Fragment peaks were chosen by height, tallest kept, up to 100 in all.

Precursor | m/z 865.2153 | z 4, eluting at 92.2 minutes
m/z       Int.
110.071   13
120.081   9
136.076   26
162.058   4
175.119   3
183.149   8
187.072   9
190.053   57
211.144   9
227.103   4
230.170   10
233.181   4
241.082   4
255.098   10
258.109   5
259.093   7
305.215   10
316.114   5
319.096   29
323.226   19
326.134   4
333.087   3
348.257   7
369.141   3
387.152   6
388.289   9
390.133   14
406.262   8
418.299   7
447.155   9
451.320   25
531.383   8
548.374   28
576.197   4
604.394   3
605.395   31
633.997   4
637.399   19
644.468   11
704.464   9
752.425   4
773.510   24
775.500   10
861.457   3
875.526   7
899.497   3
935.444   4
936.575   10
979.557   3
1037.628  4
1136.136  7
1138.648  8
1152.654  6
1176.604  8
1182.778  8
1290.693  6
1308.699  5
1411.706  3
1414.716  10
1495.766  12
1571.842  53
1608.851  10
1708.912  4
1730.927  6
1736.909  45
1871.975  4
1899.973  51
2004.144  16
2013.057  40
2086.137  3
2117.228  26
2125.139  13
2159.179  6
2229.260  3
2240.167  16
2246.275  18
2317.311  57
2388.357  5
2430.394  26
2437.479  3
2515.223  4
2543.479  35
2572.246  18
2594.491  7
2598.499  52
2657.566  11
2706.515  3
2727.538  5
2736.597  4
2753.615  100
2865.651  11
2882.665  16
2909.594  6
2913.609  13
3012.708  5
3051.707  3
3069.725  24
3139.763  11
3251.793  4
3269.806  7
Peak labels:
451.320,y1+
637.399,y2+
752.425,y3+
899.497,y4+
1571.842,y10+
2004.144,y11+
2117.228,y12+
2246.275,y13+
2317.311,y14+
2430.394,y15+
2543.479,y16+
2753.615,y18+
2882.665,y19+
3139.763,y22+
190.053,b1+
319.096,b2+
390.133,b3+
447.155,b4+
576.197,b5+
2229.260,y13-NH3+
2736.597,y18-NH3+
2865.651,y19-NH3+
3051.707,y21-NH3+
3251.793,y23-NH3+
255.098,b2-CH4SO+
326.134,b3-CH4SO+
1495.766,b23-NH3++
162.058,a1+
183.149,internal PL-CO
187.072,internal GE
211.144,internal PL
227.103,internal EP
241.082,internal EE-H2O
258.109,internal EAG
259.093,internal EE
316.114,internal GEE
387.152,internal EAGE
110.071,Imm-H
120.081,Imm-F
305.215,intact tag
Peptide candidates:
  (ac)-M(ox)EAGEEPLLLAELK(tmtpro)PGRPHQFDWK(tmtpro): 0.99
Theoretical neutral mass: 3456.8361 Da
Mass error: -1.2 ppm
Intensity explained: 49%
Protein: WD repeat and SOCS box-containing protein 2 (Wsb2, Q66HE3)
Residues: 1-24
Residues whose order the peaks leave open: P7-L8, P15-Q20

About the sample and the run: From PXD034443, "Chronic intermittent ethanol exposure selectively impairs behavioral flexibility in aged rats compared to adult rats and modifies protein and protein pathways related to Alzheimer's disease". Derived from Rattus norvegicus. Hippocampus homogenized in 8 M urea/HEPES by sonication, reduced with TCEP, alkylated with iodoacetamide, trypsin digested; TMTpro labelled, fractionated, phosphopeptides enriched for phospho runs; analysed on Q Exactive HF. Experimental condition: material: hippocampus; time: young adult (8 weeks old at start); tmt mix: ethanol gavage and water gavage rats; fraction: 1. Enzymatic digestion was performed using trypsin. The mass spectrometer was Q Exactive HF.